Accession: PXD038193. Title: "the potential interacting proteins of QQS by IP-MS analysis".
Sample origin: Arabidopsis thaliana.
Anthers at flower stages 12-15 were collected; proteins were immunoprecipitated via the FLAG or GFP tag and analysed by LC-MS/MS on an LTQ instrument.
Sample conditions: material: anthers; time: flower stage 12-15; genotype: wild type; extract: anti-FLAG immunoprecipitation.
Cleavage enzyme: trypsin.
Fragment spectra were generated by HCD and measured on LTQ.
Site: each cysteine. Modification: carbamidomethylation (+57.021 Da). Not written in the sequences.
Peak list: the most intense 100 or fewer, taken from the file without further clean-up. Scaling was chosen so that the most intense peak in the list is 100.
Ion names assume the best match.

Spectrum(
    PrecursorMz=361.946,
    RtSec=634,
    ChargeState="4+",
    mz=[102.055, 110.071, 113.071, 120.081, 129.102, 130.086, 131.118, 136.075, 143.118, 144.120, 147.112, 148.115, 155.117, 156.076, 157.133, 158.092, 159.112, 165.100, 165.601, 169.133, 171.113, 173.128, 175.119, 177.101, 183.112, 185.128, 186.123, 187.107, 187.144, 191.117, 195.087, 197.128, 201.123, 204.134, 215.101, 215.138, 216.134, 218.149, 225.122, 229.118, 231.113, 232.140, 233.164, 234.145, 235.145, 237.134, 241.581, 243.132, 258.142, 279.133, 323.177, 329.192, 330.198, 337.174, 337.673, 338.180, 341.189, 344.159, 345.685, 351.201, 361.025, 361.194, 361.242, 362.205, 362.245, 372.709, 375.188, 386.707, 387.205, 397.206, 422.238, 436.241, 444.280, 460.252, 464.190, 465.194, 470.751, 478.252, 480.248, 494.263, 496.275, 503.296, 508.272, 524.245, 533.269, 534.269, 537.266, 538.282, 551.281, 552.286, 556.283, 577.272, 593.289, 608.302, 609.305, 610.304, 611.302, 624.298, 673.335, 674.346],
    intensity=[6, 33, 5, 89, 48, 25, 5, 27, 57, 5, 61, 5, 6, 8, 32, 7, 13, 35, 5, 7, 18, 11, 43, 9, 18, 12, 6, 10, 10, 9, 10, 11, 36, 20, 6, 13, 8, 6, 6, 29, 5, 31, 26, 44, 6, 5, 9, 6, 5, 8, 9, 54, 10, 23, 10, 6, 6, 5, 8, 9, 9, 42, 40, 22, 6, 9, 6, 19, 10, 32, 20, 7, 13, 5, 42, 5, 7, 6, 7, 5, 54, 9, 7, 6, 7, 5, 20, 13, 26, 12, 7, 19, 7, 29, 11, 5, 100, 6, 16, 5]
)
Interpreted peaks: imm E 102.055, imm H 110.071, y1-NH3 158.092, y3++ 165.100, y3++ isotope 165.601, y1 175.119, a2 215.138, y2 232.140, b2 243.132, b7+++ 258.142, y3 329.192, y3 isotope 330.198, b6++ 337.174, b6++ isotope 337.673, b7++ 386.707, b7++ isotope 387.205, b8++ 436.241, b9-H2O++ 470.751, b10++ 508.272, y6-H2O 556.283, b6 673.335
Assignment: LEHGVHVVSGTPGR [0.99]
Theoretical neutral mass: 1443.7583 Da | Measured neutral mass: 1443.755 Da | Residues the ladder does not order: L1-E2, H3-H6, S9-G10